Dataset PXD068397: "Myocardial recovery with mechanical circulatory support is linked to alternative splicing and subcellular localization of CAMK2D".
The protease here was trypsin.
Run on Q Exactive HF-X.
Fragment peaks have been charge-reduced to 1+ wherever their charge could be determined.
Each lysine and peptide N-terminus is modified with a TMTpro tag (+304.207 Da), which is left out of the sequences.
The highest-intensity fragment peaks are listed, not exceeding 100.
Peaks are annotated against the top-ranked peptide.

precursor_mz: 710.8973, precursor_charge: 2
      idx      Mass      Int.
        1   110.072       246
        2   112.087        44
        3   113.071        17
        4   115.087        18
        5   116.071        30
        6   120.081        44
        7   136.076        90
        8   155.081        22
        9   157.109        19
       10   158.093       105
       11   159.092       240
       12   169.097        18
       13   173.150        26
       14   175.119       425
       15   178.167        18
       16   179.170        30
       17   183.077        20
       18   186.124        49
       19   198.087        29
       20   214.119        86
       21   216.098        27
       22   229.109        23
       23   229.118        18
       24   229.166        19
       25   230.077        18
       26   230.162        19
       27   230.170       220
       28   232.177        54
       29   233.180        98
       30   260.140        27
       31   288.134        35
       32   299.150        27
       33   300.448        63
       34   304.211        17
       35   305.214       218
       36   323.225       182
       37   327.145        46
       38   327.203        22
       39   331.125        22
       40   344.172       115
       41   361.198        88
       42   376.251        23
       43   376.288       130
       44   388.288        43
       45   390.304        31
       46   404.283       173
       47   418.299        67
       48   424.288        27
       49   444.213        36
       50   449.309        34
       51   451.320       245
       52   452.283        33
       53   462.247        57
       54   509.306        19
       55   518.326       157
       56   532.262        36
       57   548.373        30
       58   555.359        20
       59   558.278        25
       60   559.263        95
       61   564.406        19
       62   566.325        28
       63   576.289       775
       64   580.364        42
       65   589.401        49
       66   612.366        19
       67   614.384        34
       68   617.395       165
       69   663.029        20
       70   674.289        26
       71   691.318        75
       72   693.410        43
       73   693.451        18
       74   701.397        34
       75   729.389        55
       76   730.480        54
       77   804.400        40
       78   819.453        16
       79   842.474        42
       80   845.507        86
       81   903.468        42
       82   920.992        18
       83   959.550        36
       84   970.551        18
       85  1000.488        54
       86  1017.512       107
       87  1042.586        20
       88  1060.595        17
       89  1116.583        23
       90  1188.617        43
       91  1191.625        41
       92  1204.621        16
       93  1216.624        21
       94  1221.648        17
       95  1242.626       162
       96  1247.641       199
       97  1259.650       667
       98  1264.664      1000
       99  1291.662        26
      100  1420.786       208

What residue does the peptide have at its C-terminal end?
Arginine (R)

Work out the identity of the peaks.
175.119 y_1 +R
361.198 y_2 +W
462.247 y_3 +T
576.289 y_4 +N
691.318 y_5 +D
804.400 y_6 +I
903.468 y_7 +V
1017.512 y_8 +N
404.283 b_1 +V
518.326 b_2 +N
617.395 b_3 +V
730.480 b_4 +I
845.507 b_5 +D
959.550 b_6 +N
1060.595 b_7 +T
157.109 y_1-H2O
158.093 y_1-NH3
344.172 y_2-NH3
558.278 y_4-H2O
559.263 y_4-NH3
674.289 y_5-NH3
1000.488 y_8-NH3
1042.586 b_7-H2O
376.288 a_1
589.401 a_3
1420.786 prec
327.203 NVI internal
331.125 DNT internal
112.087 imm(R-NH3)
159.092 imm(W)
305.214 whole tag

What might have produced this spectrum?
VNVIDNTWR (99%)

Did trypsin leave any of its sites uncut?
No missed sites.

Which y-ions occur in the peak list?
y1, y2, y3, y4, y5, y6, y7 and y8.